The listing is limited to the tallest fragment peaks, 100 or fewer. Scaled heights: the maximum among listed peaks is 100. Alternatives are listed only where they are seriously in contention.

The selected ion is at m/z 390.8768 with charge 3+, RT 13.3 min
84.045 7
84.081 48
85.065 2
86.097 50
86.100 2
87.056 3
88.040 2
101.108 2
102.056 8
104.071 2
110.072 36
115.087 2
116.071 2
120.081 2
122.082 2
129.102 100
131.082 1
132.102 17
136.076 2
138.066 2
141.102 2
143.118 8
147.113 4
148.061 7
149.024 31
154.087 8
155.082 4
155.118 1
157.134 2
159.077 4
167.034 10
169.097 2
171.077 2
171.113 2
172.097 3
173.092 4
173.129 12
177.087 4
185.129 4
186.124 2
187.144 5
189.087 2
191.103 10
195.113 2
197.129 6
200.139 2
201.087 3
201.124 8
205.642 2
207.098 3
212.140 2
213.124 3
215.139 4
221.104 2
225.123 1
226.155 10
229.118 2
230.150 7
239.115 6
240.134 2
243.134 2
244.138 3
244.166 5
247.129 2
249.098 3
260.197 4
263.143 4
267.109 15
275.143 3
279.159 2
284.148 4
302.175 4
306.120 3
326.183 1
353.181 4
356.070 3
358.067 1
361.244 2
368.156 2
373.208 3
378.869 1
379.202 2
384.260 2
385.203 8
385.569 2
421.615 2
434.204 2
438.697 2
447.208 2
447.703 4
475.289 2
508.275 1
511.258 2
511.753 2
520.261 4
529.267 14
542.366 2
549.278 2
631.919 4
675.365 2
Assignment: HETKAENTKL
Est. probability: 0.99
Calculated mass: 1169.6041 Da | Bonds covered: 8 of 9 | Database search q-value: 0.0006 | From protein: EF-hand calcium-binding domain-containing protein 4B (CRACR2A, Q9BSW2) | Protein's organism: Homo sapiens | Residues whose order the peaks leave open: H1-E2
Peak labels:
- Imm-E-H2O, 84.045
- Imm-K-NH3, 84.081
- Imm-L/I, 86.097
- Imm-N, 87.056
- Imm-K, 101.108
- Imm-E, 102.056
- Imm-H, 110.072
- y1, 132.102
- a2, 239.115
- b2-H2O, 249.098
- y2, 260.197
- b2, 267.109
- b5-H2O^2+, 275.143
- b5^2+, 284.148
- y8^3+, 302.175
- y3, 361.244
- b3, 368.156
- precursor-NH3^3+, 385.203
- b8-H2O^2+, 447.208
- b8-NH3^2+, 447.703
- y4, 475.289
- y9-H2O^2+, 508.275
- b9-H2O^2+, 511.258
- b9-NH3^2+, 511.753
- b9^2+, 520.261
- b5-H2O, 549.278
- y6, 675.365

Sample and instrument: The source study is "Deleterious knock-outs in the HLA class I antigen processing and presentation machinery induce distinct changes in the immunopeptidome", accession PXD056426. In terms of species, the sample is from Homo sapiens. Recorded for this sample: strain: HAP1; material: cultured cells; extract: HLA class I immunopeptides (W6/32 immunoprecipitation). Digestion protocol: none (no protease). Acquisition: HCD on Q Exactive HF.